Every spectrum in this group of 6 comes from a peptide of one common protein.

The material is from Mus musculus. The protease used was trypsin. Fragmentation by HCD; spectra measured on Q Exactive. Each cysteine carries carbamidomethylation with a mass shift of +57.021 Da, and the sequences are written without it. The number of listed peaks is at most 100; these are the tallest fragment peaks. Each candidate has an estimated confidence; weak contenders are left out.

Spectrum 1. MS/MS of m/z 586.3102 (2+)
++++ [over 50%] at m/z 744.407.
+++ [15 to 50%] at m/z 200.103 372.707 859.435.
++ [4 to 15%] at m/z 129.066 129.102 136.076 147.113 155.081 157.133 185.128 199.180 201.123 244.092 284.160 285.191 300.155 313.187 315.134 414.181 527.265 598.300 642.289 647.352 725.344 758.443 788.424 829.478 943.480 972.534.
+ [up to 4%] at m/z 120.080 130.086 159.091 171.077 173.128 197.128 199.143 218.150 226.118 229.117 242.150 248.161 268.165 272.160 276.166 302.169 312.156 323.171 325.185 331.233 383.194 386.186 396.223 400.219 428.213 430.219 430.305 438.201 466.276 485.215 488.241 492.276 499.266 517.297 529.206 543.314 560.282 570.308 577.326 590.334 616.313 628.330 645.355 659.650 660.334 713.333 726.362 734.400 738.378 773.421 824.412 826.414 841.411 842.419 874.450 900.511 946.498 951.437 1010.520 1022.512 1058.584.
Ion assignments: b2 at 129.066; y1-H2O at 129.102; y1-NH3 at 130.086; y1 at 147.113; int PG at 155.081; int AL-CO at 157.133; int AL at 185.128; b3 at 200.103; y2-NH3 at 201.123; y2 at 218.150; int LD at 229.117; a4 at 285.191; int ALD at 300.155; b4 at 313.187; y3 at 331.233; y7 2+ at 372.707; int LDPG at 383.194; a5 at 400.219; int PGCV at 414.181; b5 at 428.213; y8 2+ at 430.219; y4 at 430.305; int PGCVI at 527.265; y5 at 590.334; int PGCVIA at 598.300; y6 at 647.352; y7 at 744.407; y8 at 859.435
Candidate sequences:
1. GAALDPGCVIAK, probability 99%

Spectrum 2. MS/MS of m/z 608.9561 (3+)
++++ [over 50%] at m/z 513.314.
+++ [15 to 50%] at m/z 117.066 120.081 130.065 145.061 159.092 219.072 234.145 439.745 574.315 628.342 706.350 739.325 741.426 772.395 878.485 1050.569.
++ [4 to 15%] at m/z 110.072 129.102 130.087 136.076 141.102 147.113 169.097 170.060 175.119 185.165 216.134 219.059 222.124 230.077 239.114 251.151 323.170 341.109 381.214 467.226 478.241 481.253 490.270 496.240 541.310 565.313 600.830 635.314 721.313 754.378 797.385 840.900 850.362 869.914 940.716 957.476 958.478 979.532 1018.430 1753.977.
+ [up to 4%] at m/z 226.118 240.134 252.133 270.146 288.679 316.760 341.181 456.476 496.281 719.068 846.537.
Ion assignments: a2 at 117.066; immonium F at 120.081; y1-H2O at 129.102; y1-NH3 at 130.087; b2 at 145.061; y1 at 147.113; immonium W at 159.092; y2-H2O at 216.134; y2 at 234.145; y3 at 381.214; y4 at 496.240; y6-H2O at 721.313; y6 at 739.325; b8-H2O at 754.378; b8 at 772.395; y13 2+ at 797.385; y14 2+ at 840.900; y7-NH3 at 850.362; b9 at 958.478
Candidate sequences:
1. SGSGLRVDWQENDFSK, probability 99%

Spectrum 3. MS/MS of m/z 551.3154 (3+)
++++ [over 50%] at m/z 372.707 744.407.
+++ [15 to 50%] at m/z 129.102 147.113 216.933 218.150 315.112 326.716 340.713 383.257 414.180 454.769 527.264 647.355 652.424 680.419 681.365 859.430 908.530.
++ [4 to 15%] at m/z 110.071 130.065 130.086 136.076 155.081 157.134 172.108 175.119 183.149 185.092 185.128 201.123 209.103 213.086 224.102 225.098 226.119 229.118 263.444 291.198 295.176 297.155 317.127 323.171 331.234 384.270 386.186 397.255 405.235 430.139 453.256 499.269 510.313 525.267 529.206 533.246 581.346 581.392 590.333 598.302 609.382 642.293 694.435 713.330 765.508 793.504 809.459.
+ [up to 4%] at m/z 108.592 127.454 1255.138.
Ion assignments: y1-H2O at 129.102; y1-NH3 at 130.086; y1 at 147.113; int PG at 155.081; int AL-CO at 157.134; int DP-CO at 185.092; int AL at 185.128; y2-NH3 at 201.123; int DP at 213.086; y2 at 218.150; int PGA at 226.119; int LD at 229.118; int PGAA at 297.155; int PGC at 315.112; int GCV at 317.127; y3 at 331.234; b7 2+ at 340.713; y7 2+ at 372.707; b3 at 384.270; b8 2+ at 397.255; int PGCV at 414.180; int DPGC at 430.139; b9 2+ at 454.769; int PGAALD at 525.267; int PGCVI at 527.264; a6 at 581.392; y5 at 590.333; int PGCVIA at 598.302; b6 at 609.382; y6 at 647.355; a7 at 652.424; b7 at 680.419; y7 at 744.407; a8 at 765.508; b8 at 793.504; y8 at 859.430; b9 at 908.530
Candidate sequences:
1. VKRPGAALDPGCVIAK, probability 99%

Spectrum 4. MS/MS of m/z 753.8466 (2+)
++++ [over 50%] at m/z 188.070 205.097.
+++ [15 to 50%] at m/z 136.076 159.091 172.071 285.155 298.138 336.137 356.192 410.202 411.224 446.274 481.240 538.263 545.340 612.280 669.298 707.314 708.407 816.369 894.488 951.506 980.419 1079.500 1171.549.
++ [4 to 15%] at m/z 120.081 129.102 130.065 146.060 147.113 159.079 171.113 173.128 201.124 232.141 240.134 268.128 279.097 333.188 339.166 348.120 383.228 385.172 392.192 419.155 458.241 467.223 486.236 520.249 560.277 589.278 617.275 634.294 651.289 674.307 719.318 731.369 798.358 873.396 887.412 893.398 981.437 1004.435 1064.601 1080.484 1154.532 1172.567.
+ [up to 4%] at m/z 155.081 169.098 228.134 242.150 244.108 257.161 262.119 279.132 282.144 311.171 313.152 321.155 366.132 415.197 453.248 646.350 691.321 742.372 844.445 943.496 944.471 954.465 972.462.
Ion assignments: immonium F at 120.081; immonium W at 159.091; b2 at 172.071; y1 at 205.097; int GIA at 242.150; a3 at 257.161; b3-NH3 at 268.128; int PPS at 282.144; b3 at 285.155; int PSQ at 313.152; y2 at 336.137; b4-NH3 at 339.166; b4 at 356.192; int PPSQ at 410.202; int PPSQA at 481.240; b5-NH3 at 486.236; int PPSQAM at 612.280; b6-NH3 at 617.275; b6 at 634.294; b7 at 691.321; y6 at 719.318; y7-H2O at 798.358; y7 at 816.369; y8 at 873.396; b10 at 972.462; y9 at 1004.435; b12-NH3 at 1154.532; b12 at 1171.549
Candidate sequences:
1. NGIAFMGPPSQAMW, probability 99%

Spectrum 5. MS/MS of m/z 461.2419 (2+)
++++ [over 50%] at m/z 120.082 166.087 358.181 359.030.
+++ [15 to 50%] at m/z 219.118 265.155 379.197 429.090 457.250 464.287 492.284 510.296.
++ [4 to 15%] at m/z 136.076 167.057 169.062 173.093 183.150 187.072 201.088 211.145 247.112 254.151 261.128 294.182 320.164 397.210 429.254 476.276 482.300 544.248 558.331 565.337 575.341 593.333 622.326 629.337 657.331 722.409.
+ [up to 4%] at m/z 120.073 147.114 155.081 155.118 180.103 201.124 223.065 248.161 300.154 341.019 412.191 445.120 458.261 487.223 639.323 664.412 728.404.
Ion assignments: immonium F at 120.082; y1 at 166.087; b2-H2O at 169.062; b2 at 187.072; y2 at 265.155; b3 at 300.154; int PLM[+15.9949] at 358.181; b4-H2O at 379.197; b4 at 397.210; y3 at 412.191; int PLM[+15.9949]V at 457.250; a5 at 482.300; b5-H2O at 492.284; b5 at 510.296; y5-CH4SO at 558.331; b6-CH4SO at 593.333; y5 at 622.326; a6 at 629.337; b6-H2O at 639.323; b6 at 657.331
Candidate sequences:
1. EGLPLM[+15.9949]VF, probability 99%

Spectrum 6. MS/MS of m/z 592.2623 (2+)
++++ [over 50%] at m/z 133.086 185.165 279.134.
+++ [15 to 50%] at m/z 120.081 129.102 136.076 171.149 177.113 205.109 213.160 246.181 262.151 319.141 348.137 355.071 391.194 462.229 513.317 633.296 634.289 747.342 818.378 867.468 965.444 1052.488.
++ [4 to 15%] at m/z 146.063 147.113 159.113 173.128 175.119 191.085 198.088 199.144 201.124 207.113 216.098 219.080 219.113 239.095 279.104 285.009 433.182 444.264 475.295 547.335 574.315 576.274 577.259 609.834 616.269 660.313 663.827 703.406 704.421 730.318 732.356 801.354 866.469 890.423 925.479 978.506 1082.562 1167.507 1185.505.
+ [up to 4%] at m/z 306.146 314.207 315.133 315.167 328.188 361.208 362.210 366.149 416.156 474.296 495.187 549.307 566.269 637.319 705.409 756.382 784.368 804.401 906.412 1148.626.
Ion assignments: immonium F at 120.081; immonium Y at 136.076; a2 at 191.085; b2 at 219.080; int SFA at 306.146; int SNL at 315.167; y2 at 319.141; b3-H2O at 348.137; b3 at 366.149; y3-NH3 at 416.156; y3 at 433.182; y5 at 660.313; y6-NH3 at 730.318; y6 at 747.342; y7-NH3 at 801.354; y7 at 818.378; y8 at 965.444; y9 at 1052.488
Candidate sequences:
1. MSFASNLNHY, probability 99%

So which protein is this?
Acetyl-CoA carboxylase 1 (Acaca, Q5SWU9).